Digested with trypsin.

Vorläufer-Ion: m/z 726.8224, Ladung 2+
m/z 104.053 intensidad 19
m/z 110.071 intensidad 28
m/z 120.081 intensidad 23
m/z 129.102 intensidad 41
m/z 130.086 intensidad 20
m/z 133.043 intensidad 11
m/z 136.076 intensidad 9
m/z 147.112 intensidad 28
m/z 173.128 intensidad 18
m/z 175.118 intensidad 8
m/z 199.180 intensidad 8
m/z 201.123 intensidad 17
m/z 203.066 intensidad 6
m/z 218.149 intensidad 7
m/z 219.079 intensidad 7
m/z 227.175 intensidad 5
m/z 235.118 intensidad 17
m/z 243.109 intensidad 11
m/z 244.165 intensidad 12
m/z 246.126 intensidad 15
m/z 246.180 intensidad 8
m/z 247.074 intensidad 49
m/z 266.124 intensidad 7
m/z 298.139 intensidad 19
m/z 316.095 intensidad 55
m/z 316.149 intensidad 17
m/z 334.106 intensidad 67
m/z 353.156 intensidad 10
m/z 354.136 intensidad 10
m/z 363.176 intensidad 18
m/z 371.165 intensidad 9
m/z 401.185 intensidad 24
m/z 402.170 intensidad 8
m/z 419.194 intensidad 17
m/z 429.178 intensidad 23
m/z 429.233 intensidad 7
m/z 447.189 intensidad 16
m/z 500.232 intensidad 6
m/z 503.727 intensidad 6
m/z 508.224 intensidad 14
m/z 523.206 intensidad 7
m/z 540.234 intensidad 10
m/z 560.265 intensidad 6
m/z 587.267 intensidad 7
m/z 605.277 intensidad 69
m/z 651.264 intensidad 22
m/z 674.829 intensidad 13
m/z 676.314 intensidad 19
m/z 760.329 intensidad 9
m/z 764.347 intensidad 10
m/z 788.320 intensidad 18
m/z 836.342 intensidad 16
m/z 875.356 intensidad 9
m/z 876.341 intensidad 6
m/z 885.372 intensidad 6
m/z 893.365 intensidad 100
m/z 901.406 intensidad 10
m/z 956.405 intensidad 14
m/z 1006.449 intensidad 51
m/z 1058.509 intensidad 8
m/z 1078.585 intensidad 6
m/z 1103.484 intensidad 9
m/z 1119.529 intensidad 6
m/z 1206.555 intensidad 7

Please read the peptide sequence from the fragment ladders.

Since the precursor at m/z 726.8224 has charge 2+, its neutral mass is 1451.630 Da.

y ions read from the C-terminal end; the starting point is water plus a proton (19.018):
y2 243.109: +224.091 = tentatively H + S, order unknown
y3 371.165: +128.056 = Q
y4 508.224: +137.059 = H
y5 605.277: +97.053 = P
y6 676.314: +71.037 = A
y7 836.342: +160.028 = C(+57.02)
y8 893.365: +57.023 = G
y9 1006.449: +113.084 = L/I
y10 1119.529: +113.080 = L/I
y11 1206.555: +87.026 = S
Last y -> MH+ (whole peptide): 246.08 = tentatively D + M, order unknown

b ladder (N-terminus first), start = proton (1.007):
b2 247.074: +246.067 = tentatively D + M, order unknown
b3 334.106: +87.032 = S
b4 447.189: +113.083 = L/I

These singly charged ions give only part of the sequence: <gap 246.067>SLLGC(+57.02)APHQ<gap 224.091>. Mass does not tell L from I, so L stands for either.

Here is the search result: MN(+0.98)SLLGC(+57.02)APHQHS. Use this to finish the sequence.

The gap of 246.067 is MN(+0.98), calculated 246.067.
The gap of 224.091 is HS, calculated 224.091.
The whole peptide comes to 1451.629 Da, against 1451.630 measured.

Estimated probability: 95%
Peak labels: 104.053 = immonium M; 110.071 = immonium H; 133.043 = immonium C(cam); 173.128 = int. SL-28; 199.180 = int. LL-28; 201.123 = int. SL; 203.066 = int. N(+0.98)S; 219.079 = a2; 227.175 = int. LL; 235.118 = int. PH; 243.109 = y2; 247.074 = b2; 266.124 = int. HQ; 298.139 = int. N(+0.98)SL-18; 316.095 = b3-18; 316.149 = int. N(+0.98)SL; 334.106 = b3; 353.156 = y3-18; 354.136 = y3-17; 363.176 = int. PHQ; 371.165 = y3; 419.194 = a4; 429.178 = b4-18; 429.233 = int. N(+0.98)SLL; 447.189 = b4; 500.232 = int. PHQH; 503.727 = y9^2; 508.224 = y4; 587.267 = y5-18; 605.277 = y5; 676.314 = y6; 836.342 = y7; 875.356 = y8-18; 876.341 = y8-17; 893.365 = y8; 1006.449 = y9; 1119.529 = y10; 1206.555 = y11